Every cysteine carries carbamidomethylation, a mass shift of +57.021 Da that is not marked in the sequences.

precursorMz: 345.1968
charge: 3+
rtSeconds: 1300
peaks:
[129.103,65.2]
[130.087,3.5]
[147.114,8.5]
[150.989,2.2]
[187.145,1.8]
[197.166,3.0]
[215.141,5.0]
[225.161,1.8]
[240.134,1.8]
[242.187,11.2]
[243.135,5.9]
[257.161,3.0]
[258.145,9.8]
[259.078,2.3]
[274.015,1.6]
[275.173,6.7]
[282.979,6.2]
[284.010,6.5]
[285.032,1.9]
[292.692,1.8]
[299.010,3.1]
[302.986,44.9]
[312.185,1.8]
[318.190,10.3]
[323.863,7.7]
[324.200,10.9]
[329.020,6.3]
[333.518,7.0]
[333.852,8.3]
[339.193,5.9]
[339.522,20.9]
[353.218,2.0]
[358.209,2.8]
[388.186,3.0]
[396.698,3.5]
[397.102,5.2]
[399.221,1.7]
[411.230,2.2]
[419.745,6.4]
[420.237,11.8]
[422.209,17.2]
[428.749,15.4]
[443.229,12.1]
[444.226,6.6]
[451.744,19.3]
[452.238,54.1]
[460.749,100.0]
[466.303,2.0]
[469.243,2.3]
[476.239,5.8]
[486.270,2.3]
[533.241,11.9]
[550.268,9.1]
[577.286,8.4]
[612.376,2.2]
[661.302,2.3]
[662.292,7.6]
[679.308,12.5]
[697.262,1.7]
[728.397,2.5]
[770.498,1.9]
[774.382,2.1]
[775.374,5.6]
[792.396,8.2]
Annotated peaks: 129.103 is y1-H2O; 130.087 is y1-NH3; 147.114 is y1; 215.141 is internal IE-CO; 225.161 is b2-NH3; 242.187 is b2; 243.135 is internal IE; 257.161 is y2-H2O; 258.145 is y2-NH3; 275.173 is y2; 323.863 is prec-CH4SO³⁺; 339.193 is prec-H2O³⁺; 339.522 is prec-NH3³⁺; 358.209 is y3-CH4SO; 388.186 is y6-NH3²⁺; 396.698 is y6²⁺; 422.209 is y3; 428.749 is y7-CH4SO²⁺; 451.744 is y7-H2O²⁺; 452.238 is y7-NH3²⁺; 460.749 is y7²⁺; 466.303 is b4-H2O; 486.270 is y4-CH4SO; 533.241 is y4-NH3; 550.268 is y4; 612.376 is b5; 661.302 is y5-H2O; 679.308 is y5; 728.397 is y6-CH4SO; 774.382 is y6-H2O; 775.374 is y6-NH3; 792.396 is y6
Potential peptides:
#1 LKIEQM[+15.9949]QK (prob. 99%)
Modifications: oxidation on M6 | Molecular formula: C44H80N12O14S | Calculated monoisotopic mass: 1032.5638 Da | Precursor mass error: +4.6 ppm | Matched intensity: 69% | Bonds covered: 7 of 7 | Protein's organism: Homo sapiens | Observed mass: 1032.569 Da | Order taken from the database: none

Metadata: The sample under study is from Homo sapiens. Digestion protease: trypsin. The peptide ions were fragmented by HCD.